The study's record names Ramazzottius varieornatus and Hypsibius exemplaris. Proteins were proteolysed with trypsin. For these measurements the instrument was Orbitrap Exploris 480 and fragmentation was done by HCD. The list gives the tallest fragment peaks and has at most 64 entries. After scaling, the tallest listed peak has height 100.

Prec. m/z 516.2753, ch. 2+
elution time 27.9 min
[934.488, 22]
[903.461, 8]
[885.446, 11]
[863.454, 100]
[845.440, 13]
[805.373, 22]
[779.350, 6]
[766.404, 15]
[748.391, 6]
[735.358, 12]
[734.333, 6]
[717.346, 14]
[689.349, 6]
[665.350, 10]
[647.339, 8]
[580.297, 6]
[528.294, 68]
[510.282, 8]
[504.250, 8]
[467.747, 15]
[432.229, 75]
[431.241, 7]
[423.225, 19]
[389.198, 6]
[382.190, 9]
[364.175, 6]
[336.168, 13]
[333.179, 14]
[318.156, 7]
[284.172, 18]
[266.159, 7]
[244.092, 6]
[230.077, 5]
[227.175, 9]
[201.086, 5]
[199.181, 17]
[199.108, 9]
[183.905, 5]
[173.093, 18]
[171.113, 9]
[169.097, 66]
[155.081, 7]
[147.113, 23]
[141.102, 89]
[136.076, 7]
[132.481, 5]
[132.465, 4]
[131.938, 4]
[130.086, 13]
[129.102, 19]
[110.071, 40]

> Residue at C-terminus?
K, lysine.

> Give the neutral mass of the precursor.
With 1.00728 as the proton mass, (m/z − 1.00728) × 2 = 1030.536 Da.

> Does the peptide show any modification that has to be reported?
None to report.

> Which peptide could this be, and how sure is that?
PAPTHPFHK
Match confidence: very high, 99%

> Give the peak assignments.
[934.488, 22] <y8>
[903.461, 8] <?>
[885.446, 11] <b8>
[863.454, 100] <y7>
[845.440, 13] <y7-H2O>
[805.373, 22] <?>
[779.350, 6] <?>
[766.404, 15] <y6>
[748.391, 6] <?>
[735.358, 12] <?>
[734.333, 6] <?>
[717.346, 14] <internal PTHPFH>
[689.349, 6] <?>
[665.350, 10] <y5>
[647.339, 8] <?>
[580.297, 6] <?>
[528.294, 68] <y4>
[510.282, 8] <y4-H2O>
[504.250, 8] <?>
[467.747, 15] <y8++>
[432.229, 75] <y7++>
[431.241, 7] <y3>
[423.225, 19] <y7-H2O++>
[389.198, 6] <?>
[382.190, 9] <internal HPF>
[364.175, 6] <?>
[336.168, 13] <internal PTH>
[333.179, 14] <y5++>
[318.156, 7] <internal PTH-H2O>
[284.172, 18] <y2>
[266.159, 7] <y2-H2O>
[244.092, 6] <?>
[230.077, 5] <?>
[227.175, 9] <?>
[201.086, 5] <?>
[199.181, 17] <?>
[199.108, 9] <internal PT>
[183.905, 5] <?>
[173.093, 18] <?>
[171.113, 9] <internal PT-CO>
[169.097, 66] <b2>
[155.081, 7] <?>
[147.113, 23] <y1>
[141.102, 89] <a2>
[136.076, 7] <?>
[132.481, 5] <?>
[132.465, 4] <?>
[131.938, 4] <?>
[130.086, 13] <y1-NH3>
[129.102, 19] <y1-H2O>
[110.071, 40] <immonium H>

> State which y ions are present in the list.
y1, y2, y3, y4, y5, y6, y7 and y8.

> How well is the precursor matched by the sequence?
The error is +1.2 ppm relative to the theoretical m/z of 516.2747.